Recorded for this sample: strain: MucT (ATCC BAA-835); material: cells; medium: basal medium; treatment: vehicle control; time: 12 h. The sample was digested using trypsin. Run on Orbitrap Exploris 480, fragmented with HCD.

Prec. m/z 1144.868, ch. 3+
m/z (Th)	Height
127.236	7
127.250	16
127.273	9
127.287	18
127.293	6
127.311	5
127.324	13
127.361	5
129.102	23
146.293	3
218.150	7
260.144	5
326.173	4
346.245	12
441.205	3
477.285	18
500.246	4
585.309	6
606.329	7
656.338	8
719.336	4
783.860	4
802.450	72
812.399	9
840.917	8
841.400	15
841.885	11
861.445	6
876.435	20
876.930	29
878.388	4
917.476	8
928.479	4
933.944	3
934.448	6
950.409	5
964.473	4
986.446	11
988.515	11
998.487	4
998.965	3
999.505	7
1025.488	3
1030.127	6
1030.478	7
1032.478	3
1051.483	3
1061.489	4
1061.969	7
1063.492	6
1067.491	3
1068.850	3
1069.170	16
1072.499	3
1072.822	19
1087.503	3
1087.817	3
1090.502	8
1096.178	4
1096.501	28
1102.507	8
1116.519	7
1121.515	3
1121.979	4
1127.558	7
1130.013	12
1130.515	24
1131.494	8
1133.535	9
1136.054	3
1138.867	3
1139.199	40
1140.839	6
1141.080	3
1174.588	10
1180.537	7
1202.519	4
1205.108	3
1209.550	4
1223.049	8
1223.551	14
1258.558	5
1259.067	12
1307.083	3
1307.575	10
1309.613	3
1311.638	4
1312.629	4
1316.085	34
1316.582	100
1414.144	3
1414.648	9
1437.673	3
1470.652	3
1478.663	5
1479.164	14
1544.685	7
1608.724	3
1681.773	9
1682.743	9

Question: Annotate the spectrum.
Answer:
m/z 129.102: y1-H2O
m/z 218.150: y2
m/z 326.173: internal-PVE
m/z 346.245: y3
m/z 477.285: y4
m/z 500.246: b4
m/z 585.309: internal-PVEMK
m/z 606.329: y5
m/z 656.338: y11(2+)
m/z 719.336: b12(2+)
m/z 783.860: b13(2+)
m/z 802.450: y7
m/z 812.399: y14(2+)
m/z 840.917: y15(2+)
m/z 861.445: b7
m/z 876.435: y16(2+)
m/z 876.930: y16(2+) M+1
m/z 917.476: y8
m/z 933.944: y17(2+)
m/z 934.448: y17(2+) M+1
m/z 964.473: b8
m/z 988.515: y9
m/z 1051.483: b9
m/z 1061.489: b19(2+)
m/z 1130.013: b20(2+)
m/z 1130.515: b20(2+) M+1
m/z 1138.867: prec-H2O(3+)
m/z 1139.199: prec-NH3(3+)
m/z 1174.588: y10
m/z 1180.537: b10
m/z 1223.049: b21(2+)
m/z 1223.551: b21(2+) M+1
m/z 1258.558: b22(2+)
m/z 1259.067: b22(2+) M+1
m/z 1307.083: b23-H2O(2+)
m/z 1307.575: b23-NH3(2+)
m/z 1311.638: y11
m/z 1316.085: b23(2+)
m/z 1316.582: b23(2+) M+1
m/z 1414.144: b25(2+)
m/z 1414.648: b25(2+) M+1
m/z 1437.673: b12
m/z 1478.663: b26(2+)
m/z 1479.164: b26(2+) M+1

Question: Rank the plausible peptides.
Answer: {"VEDRTFICSEKEEDAGPTNHWADPVEMKAK": "confident"}

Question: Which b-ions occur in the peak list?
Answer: b4, b7, b8, b9, b10, b12, b13, b19, b20, b21, b22, b23, b25 and b26.